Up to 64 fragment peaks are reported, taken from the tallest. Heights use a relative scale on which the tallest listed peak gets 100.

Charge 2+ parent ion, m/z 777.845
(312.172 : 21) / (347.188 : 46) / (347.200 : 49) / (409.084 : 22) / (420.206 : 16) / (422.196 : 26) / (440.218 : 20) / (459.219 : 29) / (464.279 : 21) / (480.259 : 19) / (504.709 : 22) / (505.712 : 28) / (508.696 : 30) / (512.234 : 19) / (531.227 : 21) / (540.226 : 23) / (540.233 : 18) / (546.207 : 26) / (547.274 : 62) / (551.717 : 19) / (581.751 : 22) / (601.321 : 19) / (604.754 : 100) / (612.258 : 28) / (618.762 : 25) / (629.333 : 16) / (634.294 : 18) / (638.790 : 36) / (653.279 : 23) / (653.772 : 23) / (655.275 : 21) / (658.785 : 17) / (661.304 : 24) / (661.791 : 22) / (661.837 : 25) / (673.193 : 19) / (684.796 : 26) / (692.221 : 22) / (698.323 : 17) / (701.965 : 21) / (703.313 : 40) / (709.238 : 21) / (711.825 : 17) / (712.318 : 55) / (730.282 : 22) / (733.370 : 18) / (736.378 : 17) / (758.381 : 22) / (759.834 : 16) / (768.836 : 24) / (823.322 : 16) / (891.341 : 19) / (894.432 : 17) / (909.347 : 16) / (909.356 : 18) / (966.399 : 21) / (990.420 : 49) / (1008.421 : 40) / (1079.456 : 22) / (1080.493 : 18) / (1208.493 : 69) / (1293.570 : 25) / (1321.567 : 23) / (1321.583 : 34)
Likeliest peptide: AY[+79.9663]HEQLSVAEITN, 99%
Mods: phosphorylation on Y2; Matched intensity: 40%; Termini: one end was not made by the enzyme
Annotation: 604.754 = b(10)++, 1208.493 = b(10)+, 547.274 = y(5)+, 990.420 = b(8)-H2O+, 347.188 = y(3)+, 703.313 = b(12)-NH3++, 1008.421 = b(8)+, 1321.583 = b(11)+, 661.304 = b(11)++, 768.836 = p-H2O++, 1079.456 = b(9)+, 504.709 = b(8)++, 692.221 = b(5)-NH3+, 531.227 = b(9)-H2O++, 709.238 = b(5)+, 891.341 = b(7)-H2O+, 540.233 = b(9)++, 733.370 = y(7)+, 711.825 = b(12)++, 909.347 = b(7)+

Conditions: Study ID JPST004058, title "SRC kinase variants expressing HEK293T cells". The sample was obtained from Homo sapiens. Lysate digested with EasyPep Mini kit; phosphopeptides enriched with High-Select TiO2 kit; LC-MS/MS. The sample: strain: HEK293T; material: cell lysate; extract: TiO2 phosphopeptide enrichment. The proteins had been digested by trypsin.